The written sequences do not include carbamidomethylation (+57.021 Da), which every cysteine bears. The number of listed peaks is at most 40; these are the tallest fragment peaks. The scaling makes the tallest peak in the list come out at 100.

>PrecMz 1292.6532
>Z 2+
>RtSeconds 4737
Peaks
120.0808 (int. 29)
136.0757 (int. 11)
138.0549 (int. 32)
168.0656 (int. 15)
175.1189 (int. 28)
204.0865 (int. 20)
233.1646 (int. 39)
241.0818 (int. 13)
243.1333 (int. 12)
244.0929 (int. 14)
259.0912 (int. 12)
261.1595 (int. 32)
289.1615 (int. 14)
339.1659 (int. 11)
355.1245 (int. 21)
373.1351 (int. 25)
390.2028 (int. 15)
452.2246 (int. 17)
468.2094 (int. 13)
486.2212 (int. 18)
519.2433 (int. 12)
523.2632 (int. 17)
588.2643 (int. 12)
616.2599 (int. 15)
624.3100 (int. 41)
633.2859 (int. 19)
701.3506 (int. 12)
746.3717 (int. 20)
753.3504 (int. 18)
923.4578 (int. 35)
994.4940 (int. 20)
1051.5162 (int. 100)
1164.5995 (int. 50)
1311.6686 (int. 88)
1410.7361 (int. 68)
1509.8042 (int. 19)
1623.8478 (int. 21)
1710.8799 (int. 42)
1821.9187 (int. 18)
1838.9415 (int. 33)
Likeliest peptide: FLEENIQSNVVFLGAGLETAYNR
How sure: confident, 99%
Alternative assignments: none
Modified residues: none
Elemental formula: C116H178N30O37
Monoisotopic mass: 2583.2969 Da
Precursor error: -2.0 ppm
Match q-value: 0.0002
Protein: Tetracenomycin polyketide synthesis O-methyltransferase TcmP, putative (TDE_0301, Q73QZ2)
Residues: 75-97
Precursor neutral mass: 2583.292 Da
Order taken from the database: F1-L2, G16-L17
Matched peaks:
| m/z | ion |
|---|---|
| 175.12 | y(1)+ |
| 289.16 | y(2)+ |
| 452.22 | y(3)+ |
| 523.26 | y(4)+ |
| 624.31 | y(5)+ |
| 753.35 | y(6)+ |
| 923.46 | y(8)+ |
| 994.49 | y(9)+ |
| 1051.52 | y(10)+ |
| 1164.60 | y(11)+ |
| 1311.67 | y(12)+ |
| 1410.74 | y(13)+ |
| 1509.80 | y(14)+ |
| 1623.85 | y(15)+ |
| 1710.88 | y(16)+ |
| 1838.94 | y(17)+ |
| 261.16 | b(2)+ |
| 390.20 | b(3)+ |
| 519.24 | b(4)+ |
| 633.29 | b(5)+ |
| 746.37 | b(6)+ |
| 1821.92 | y(17)-NH3+ |
| 616.26 | b(5)-NH3+ |
| 233.16 | a(2)+ |
| 241.08 | int EE-H2O |
| 243.13 | int LE |
| 244.09 | int EN |
| 259.09 | int EE |
| 355.12 | int EEN-H2O |
| 373.14 | int EEN |
| 486.22 | int LEEN |
| 120.08 | imm(F) |
| 136.08 | imm(Y) |

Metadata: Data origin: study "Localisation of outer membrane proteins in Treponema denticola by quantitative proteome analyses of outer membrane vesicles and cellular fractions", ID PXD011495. Organism of origin: Treponema denticola ATCC 35405. The sample: strain: ATCC 35405. The protease here was trypsin. Spectra were acquired on Q Exactive.